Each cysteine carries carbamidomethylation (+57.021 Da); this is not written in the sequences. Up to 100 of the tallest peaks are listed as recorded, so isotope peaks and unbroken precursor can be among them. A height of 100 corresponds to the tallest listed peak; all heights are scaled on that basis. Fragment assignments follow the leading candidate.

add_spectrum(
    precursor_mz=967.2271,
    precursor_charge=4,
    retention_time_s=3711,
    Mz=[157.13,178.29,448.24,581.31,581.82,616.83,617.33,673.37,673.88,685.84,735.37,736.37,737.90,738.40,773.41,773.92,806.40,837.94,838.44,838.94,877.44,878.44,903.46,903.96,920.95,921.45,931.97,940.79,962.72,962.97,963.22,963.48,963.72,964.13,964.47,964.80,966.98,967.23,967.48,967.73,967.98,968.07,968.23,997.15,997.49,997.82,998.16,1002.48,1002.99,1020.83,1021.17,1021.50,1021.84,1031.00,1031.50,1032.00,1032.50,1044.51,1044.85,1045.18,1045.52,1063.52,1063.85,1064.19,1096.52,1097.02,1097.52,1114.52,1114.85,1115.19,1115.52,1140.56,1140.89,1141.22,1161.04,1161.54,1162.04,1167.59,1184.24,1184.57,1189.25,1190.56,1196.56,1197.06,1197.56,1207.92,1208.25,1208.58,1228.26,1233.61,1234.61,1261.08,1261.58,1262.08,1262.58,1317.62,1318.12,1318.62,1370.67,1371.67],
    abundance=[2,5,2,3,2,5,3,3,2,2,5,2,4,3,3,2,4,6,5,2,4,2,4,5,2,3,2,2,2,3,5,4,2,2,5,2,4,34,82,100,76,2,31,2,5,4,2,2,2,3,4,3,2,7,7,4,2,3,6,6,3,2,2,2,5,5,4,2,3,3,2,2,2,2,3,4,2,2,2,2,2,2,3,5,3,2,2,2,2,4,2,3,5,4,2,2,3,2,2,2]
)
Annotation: [(448.24, "y4"), (735.37, "y7"), (806.40, "y8"), (877.44, "y9"), (1233.61, "y13"), (1370.67, "y14"), (685.84, "y14^2"), (920.95, "y18^2"), (1002.48, "y19^2"), (1031.00, "y20^2"), (1096.52, "y21^2"), (1161.04, "y22^2"), (1196.56, "y23^2"), (1261.08, "y24^2"), (1317.62, "y25^2"), (1114.52, "y32^3"), (581.31, "b11^2"), (616.83, "b12^2"), (673.37, "b13^2"), (737.90, "b14^2"), (773.41, "b15^2"), (837.94, "b16^2"), (903.46, "b17^2"), (931.97, "b18^2"), (964.13, "b27^3"), (997.15, "b28^3"), (1020.83, "b29^3"), (1044.51, "b30^3"), (1063.52, "b31^3"), (157.13, "a2"), (962.72, "precursor-18^4"), (962.97, "precursor-17^4"), (967.23, "precursor^4"), (581.82, "b11^2 iso1"), (617.33, "b12^2 iso1"), (673.88, "b13^2 iso1"), (736.37, "y7 iso1"), (738.40, "b14^2 iso1"), (773.92, "b15^2 iso1"), (838.44, "b16^2 iso1"), (838.94, "b16^2 iso2"), (878.44, "y9 iso1"), (903.96, "b17^2 iso1"), (921.45, "y18^2 iso1"), (963.22, "precursor-17^4 iso1"), (963.48, "precursor-17^4 iso2"), (963.72, "precursor-17^4 iso3"), (964.47, "b27^3 iso1"), (964.80, "b27^3 iso2"), (967.48, "precursor^4 iso1"), (967.73, "precursor^4 iso2"), (967.98, "precursor^4 iso3"), (997.49, "b28^3 iso1"), (997.82, "b28^3 iso2"), (998.16, "b28^3 iso3"), (1002.99, "y19^2 iso1"), (1021.17, "b29^3 iso1"), (1021.50, "b29^3 iso2"), (1021.84, "b29^3 iso3"), (1031.50, "y20^2 iso1"), (1032.00, "y20^2 iso2"), (1032.50, "y20^2 iso3"), (1044.85, "b30^3 iso1"), (1045.18, "b30^3 iso2"), (1045.52, "b30^3 iso3"), (1063.85, "b31^3 iso1"), (1064.19, "b31^3 iso2"), (1097.02, "y21^2 iso1"), (1097.52, "y21^2 iso2"), (1114.85, "y32^3 iso1"), (1115.19, "y32^3 iso2"), (1115.52, "y32^3 iso3"), (1161.54, "y22^2 iso1"), (1162.04, "y22^2 iso2"), (1197.06, "y23^2 iso1"), (1197.56, "y23^2 iso2"), (1234.61, "y13 iso1"), (1261.58, "y24^2 iso1"), (1262.08, "y24^2 iso2"), (1262.58, "y24^2 iso3"), (1318.12, "y25^2 iso1"), (1318.62, "y25^2 iso2"), (1371.67, "y14 iso1")]
Candidate: ALLNLGHTFGHAIEAEMGYGNWLHGEAVAAGMVMAAR
Match confidence: 0.99
Elemental formula: C171H261N49O48S3
Precursor error: +3.7 ppm
Cleavages seen: 18 of 36
From protein: 3-dehydroquinate synthase (aroB, Q8X824)
Taxon: Escherichia coli
Measured neutral mass: 3864.879 Da
Order not fixed by the main ion series: A1-L5, G6-H11, G20-L23, G25-A27, M32-V33, M34-R37

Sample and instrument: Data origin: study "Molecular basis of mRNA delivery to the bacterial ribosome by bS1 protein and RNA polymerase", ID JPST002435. The sample material stems from Escherichia coli. Experimental condition: fraction: peptide SEC fraction 5. Peptides were produced with trypsin as the protease. Fragmentation by HCD; spectra measured on Orbitrap Fusion Lumos.